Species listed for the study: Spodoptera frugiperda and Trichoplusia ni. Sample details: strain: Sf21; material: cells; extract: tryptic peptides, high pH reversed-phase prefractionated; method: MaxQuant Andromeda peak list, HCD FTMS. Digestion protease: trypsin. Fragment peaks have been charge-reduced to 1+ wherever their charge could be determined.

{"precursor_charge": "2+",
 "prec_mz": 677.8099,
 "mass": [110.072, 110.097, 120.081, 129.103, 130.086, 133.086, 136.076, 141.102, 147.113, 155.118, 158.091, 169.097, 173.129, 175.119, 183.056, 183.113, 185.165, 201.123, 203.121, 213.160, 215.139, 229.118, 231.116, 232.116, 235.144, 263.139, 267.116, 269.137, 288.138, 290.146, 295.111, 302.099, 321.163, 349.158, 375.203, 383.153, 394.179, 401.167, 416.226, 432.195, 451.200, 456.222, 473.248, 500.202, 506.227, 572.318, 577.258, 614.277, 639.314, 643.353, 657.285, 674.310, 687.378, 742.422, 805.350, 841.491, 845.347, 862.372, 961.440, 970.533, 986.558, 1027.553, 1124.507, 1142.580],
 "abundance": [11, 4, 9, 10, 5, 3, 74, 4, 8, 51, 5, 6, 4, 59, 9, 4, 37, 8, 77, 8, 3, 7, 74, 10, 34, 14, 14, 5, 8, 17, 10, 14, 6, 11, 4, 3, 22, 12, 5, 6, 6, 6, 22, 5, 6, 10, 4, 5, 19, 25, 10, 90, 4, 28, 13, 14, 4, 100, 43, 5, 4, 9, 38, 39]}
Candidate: VMYVGMPASEDR
Certainty: 0.99
Other contenders: n/a
Elemental formula: C57H91N15O19S2; Theoretical neutral mass: 1353.6057 Da; Matched intensity: 62%; Backbone bonds with an ion: 8 of 11; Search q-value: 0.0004; Protein: Nuclear valosin-containing protein-like (LOC118267430, A0A2H1WAY0); Protein positions: 735-746; Taxon: Spodoptera frugiperda; Precursor neutral mass: 1353.605 Da; Order taken from the database: V1-M2, A8-E10
Identified fragments: 862.372 = y8, 674.310 = y6, 203.121 = a2, 136.076 = imm. Y, 231.116 = b2, 175.119 = y1, 961.440 = y9, 1124.507 = y10, 235.144 = internal YV-28, 394.179 = b3, 290.146 = y2, 267.116 = internal MY-28, 263.139 = internal YV, 805.350 = y7, 295.111 = internal MY, 657.285 = y6-17, 288.138 = internal VGM, 451.200 = internal MYVG, 169.097 = internal PA, 500.202 = internal PASED, 158.091 = y1-17, 577.258 = y5, 845.347 = y8-17, 141.102 = internal PA-28